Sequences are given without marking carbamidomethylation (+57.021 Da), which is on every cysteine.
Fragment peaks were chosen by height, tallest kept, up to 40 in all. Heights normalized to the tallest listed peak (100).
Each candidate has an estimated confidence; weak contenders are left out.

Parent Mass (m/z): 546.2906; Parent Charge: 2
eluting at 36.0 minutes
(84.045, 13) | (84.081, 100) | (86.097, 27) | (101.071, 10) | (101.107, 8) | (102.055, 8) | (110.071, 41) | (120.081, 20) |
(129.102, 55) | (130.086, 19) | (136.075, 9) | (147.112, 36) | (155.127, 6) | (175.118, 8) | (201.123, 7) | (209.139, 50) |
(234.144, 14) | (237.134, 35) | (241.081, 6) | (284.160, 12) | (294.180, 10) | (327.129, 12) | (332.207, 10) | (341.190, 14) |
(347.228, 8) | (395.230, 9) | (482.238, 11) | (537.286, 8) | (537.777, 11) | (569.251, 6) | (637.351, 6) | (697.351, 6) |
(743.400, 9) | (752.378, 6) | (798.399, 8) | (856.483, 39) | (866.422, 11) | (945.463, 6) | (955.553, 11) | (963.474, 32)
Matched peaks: 84.05 [immonium E-H2O] | 84.08 [immonium K-NH3] | 86.10 [immonium L/I] | 101.11 [a1+] | 102.06 [immonium E] | 120.08 [immonium F] | 129.10 [y1-H2O+] | 130.09 [y1-NH3+] | 147.11 [y1+] | 294.18 [y2+] | 327.13 [int PND] | 395.23 [y3+] | 482.24 [y8++] | 537.29 [precursor-H2O++] | 537.78 [precursor-NH3++] | 569.25 [int PNDIE] | 637.35 [y5+] | 697.35 [b6+] | 752.38 [y6+] | 798.40 [b7+] | 866.42 [y7+] | 945.46 [b8+] | 963.47 [y8+]
Proposed sequence: KPNDIETFK [near certain]
Mods: none; Precursor mass error: +0.7 ppm; Share of listed intensity explained: 60%; Backbone bonds with an ion: 7 of 8; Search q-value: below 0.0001; From protein: Leucine-rich glioma-inactivated protein 1 (Lgi1, Q9JIA1); Residues the ladder does not order: I5-E6

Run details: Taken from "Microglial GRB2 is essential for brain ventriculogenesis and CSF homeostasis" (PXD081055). Sampled organism(s): Mus musculus. The proteins had been digested by trypsin. Instrument: Q Exactive Plus (fragmentation by HCD).